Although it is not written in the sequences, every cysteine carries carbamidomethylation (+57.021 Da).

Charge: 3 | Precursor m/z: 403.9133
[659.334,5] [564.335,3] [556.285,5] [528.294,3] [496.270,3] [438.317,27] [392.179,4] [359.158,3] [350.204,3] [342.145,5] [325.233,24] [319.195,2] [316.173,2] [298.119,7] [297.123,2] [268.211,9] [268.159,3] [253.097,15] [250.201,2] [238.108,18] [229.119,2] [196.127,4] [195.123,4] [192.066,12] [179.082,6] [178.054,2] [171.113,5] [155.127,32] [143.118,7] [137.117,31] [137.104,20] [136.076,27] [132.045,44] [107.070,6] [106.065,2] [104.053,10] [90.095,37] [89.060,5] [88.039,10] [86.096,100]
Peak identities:
- 155.127: y1+
- 268.211: y2+
- 325.233: y3+
- 438.317: y4+
- 268.159: b2+
- 496.270: b4+
- 659.334: b5+
- 137.117: y1-H2O+
- 250.201: y2-H2O+
- 143.118: int(LG-CO)
- 171.113: int(LG)
- 229.119: int(LD)
- 392.179: int(LDY)
- 528.294: int(K[Label:13C(6)15N(2)]LDY)
- 86.096: imm(L/I)
- 88.039: imm(D)
- 104.053: imm(M)
- 136.076: imm(Y)
Top hit: MK[Label:13C(6)15N(2)]LDYILGLK[Label:13C(6)15N(2)]
Posterior probability: 99%
Modified residues: a heavy SILAC label on K2 and a heavy SILAC label on K10; Chemical formula: C44[13C]12H96N8[15N]4O14S; Calculated mass: 1208.7174 Da; Error: +0.6 ppm; Cleavages seen: 7 of 9; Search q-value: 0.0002; From protein: Small ribosomal subunit protein uS4 (RPS9, P46781); Position in protein: 92-101; Taxon: Homo sapiens; Observed mass: 1208.718 Da; Order taken from the database: M1-K2, L3-D4

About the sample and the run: The biological material was derived from Homo sapiens. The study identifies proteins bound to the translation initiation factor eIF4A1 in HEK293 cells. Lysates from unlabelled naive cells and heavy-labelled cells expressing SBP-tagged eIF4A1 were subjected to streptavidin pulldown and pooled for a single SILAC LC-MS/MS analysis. The sample: strain: HEK293; material: cells; extract: streptavidin pulldown; silac mix: light naive cells vs heavy SBP-tagged eIF4A1-expressing cells. Digestion protease: trypsin. Note that the instrument was Q Exactive.